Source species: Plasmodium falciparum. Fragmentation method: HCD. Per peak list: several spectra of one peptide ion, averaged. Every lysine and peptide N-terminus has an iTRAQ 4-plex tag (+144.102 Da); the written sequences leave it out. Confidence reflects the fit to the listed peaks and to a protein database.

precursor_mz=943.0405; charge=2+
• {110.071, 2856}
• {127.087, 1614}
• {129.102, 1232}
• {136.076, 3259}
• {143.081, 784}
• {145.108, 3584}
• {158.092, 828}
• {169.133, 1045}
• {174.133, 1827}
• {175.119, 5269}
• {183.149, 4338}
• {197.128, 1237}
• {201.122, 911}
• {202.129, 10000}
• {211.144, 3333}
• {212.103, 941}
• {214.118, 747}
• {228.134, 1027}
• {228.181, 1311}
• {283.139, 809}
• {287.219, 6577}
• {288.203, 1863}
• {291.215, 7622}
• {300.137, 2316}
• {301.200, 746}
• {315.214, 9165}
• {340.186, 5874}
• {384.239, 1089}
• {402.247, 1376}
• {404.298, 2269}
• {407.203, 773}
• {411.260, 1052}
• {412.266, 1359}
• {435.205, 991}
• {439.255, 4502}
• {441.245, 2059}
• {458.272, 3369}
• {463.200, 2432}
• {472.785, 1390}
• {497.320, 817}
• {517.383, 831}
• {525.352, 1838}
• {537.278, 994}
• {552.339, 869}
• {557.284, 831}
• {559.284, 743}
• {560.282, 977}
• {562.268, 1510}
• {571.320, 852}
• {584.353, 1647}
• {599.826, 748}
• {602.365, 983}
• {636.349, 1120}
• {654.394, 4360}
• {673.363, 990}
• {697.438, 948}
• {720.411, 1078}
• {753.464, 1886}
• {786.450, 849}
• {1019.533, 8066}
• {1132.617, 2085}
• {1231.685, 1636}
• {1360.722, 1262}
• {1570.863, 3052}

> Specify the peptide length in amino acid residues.
The peptide has 16 residues.

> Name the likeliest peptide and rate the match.
GIPIEVIPMAYVPVSR
Assignment confidence: near certain, 99%
Close rivals: none close

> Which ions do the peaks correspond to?
| m/z | ion |
|---|---|
| 136.076 | immonium Y |
| 145.108 | whole tag |
| 158.092 | y1-NH3 |
| 169.133 | internal VP-CO |
| 174.133 | a1 |
| 175.119 | y1 |
| 183.149 | internal IP-CO |
| 197.128 | internal VP |
| 202.129 | b1 |
| 211.144 | internal IP |
| 287.219 | a2 |
| 300.137 | internal PMA |
| 315.214 | b2 |
| 340.186 | internal PIE |
| 412.266 | b3 |
| 439.255 | internal PIEV |
| 441.245 | y4-NH3 |
| 458.272 | y4 |
| 463.200 | internal PMAY |
| 525.352 | b4 |
| 552.339 | internal PIEVI |
| 562.268 | internal PMAYV |
| 654.394 | b5 |
| 753.464 | b6 |
| 1019.533 | y9 |
| 1132.617 | y10 |
| 1231.685 | y11 |
| 1360.722 | y12 |
| 1570.863 | y14 |

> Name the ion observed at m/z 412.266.
For m/z 412.266, the assignment is b3: the first 3 residues (GIP), charge 1+.

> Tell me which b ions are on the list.
b1, b2, b3, b4, b5 and b6.

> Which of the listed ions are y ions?
y1, y4, y9, y10, y11, y12 and y14.